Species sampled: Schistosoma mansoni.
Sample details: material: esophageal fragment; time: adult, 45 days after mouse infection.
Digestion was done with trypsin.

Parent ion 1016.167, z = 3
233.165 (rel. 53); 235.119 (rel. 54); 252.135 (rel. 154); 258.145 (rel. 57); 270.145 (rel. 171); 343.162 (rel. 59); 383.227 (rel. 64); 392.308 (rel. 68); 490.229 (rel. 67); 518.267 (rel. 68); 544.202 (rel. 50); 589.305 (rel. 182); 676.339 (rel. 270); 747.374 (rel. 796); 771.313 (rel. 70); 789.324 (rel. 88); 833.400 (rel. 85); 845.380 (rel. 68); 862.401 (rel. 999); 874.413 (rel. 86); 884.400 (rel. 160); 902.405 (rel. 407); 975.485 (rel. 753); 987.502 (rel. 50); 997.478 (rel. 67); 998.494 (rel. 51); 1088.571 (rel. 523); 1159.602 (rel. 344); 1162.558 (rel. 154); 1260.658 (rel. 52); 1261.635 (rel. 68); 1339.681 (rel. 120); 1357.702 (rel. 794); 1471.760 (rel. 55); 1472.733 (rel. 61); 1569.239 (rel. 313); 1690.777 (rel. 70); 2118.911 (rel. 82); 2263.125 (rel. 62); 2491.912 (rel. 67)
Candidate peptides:
- IN[+0.9840]GASEESLIFLNDANPTALLDASANTQR, highly likely
Mods: deamidation on N2; Share of listed intensity explained: 85%; Neutral mass: 3045.479 Da; Residues the ladder does not order: I1-S8, I10-F11, L12-A15, N26-R29
What each peak is: PTA-H2O internal (252.135) | a3 (258.145) | PTA internal (270.145) | LND internal (343.162) | PTAL internal (383.227) | FLND internal (490.229) | y4 (518.267) | y5 (589.305) | y6 (676.339) | y7 (747.374) | b8-H2O (771.313) | b8 (789.324) | y8-NH3 (845.380) | y8 (862.401) | a9 (874.413) | b9-H2O (884.400) | b9 (902.405) | y9 (975.485) | b10-H2O (997.478) | y10 (1088.571) | y11 (1159.602) | b11 (1162.558) | y12 (1260.658) | y13-H2O (1339.681) | y13 (1357.702) | y14 (1471.760)